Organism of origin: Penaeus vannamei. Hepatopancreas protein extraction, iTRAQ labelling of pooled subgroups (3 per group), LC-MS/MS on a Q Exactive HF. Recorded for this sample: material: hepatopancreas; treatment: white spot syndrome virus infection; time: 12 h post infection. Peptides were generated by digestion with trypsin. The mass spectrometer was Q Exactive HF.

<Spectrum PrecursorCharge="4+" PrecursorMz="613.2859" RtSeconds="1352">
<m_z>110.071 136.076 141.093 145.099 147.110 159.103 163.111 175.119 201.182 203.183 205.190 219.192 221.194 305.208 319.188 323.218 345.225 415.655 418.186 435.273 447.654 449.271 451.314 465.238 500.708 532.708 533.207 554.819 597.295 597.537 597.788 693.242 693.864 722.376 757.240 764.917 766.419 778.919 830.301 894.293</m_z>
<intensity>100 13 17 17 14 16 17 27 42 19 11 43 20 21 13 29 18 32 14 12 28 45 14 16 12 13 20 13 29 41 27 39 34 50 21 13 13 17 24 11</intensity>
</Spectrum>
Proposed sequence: [+304.2054]-C[+57.0215]K[+304.2054]PNYDGIHC[+57.0215]DM[+15.9949]C[+57.0215]R 0.99
Mods: an iTRAQ 8-plex tag on the N-terminus, carbamidomethylation on C1, an iTRAQ 8-plex tag on K2, carbamidomethylation on C10, oxidation on M12 and carbamidomethylation on C13
Error: -3.1 ppm
Share of listed intensity explained: 54%
Bond coverage: 8 of 13
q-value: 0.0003
Protein: Laminin subunit alpha (C7M84_002668, A0A423TQC0)
Residues: 511-524
Explained peaks:
y1	175.119
y5	757.240
y6	894.293
y6^2+	447.654
y8^2+	532.708
b1	465.238
b2^2+	449.271
b4^2+	554.819
b6^2+	693.864
b7^2+	722.376
b8^2+	778.919
y3-CH4SO	418.186
y4-CH4SO	533.207
y5-CH4SO	693.242
y6-CH4SO	830.301
y6-CH4SO^2+	415.655
y8-CH4SO^2+	500.708
H immonium	110.071
Y immonium	136.076